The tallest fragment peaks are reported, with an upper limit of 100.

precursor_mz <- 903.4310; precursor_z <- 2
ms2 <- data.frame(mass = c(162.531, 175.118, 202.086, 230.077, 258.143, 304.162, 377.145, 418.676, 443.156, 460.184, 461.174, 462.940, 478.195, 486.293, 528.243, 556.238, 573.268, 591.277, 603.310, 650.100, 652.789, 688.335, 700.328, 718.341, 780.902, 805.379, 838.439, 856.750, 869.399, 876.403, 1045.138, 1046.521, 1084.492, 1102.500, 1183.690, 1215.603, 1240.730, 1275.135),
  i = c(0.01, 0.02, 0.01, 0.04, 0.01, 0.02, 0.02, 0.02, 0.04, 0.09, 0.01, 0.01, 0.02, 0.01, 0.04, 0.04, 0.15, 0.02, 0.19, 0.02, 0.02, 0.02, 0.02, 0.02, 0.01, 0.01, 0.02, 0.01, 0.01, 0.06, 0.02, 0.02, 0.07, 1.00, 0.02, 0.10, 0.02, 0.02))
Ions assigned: [(1102.500, "y10"), (603.310, "y5"), (573.268, "b5-18"), (460.184, "b4-18"), (1084.492, "y10-18"), (876.403, "y8"), (230.077, "b2"), (591.277, "b5"), (478.195, "b4"), (718.341, "y6"), (377.145, "b3"), (304.162, "y2"), (175.118, "y1"), (700.328, "y6-18")]
Potential peptides:
1. DNFTLIPEGTN[+0.9840]GIEER (prob. 98%)
Modifications: deamidation on N11
Chemical formula: C77H120N20O30
Precursor error: -0.3 ppm
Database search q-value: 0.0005

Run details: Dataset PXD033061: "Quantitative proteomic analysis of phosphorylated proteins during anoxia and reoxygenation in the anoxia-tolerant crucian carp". The sample material stems from Carassius carassius. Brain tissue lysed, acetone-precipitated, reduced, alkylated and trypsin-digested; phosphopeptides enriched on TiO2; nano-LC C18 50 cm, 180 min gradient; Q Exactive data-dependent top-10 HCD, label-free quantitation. Experimental condition: material: brain; extract: phosphopeptides (TiO2 enrichment). Digest: trypsin. Which instrument? Q Exactive.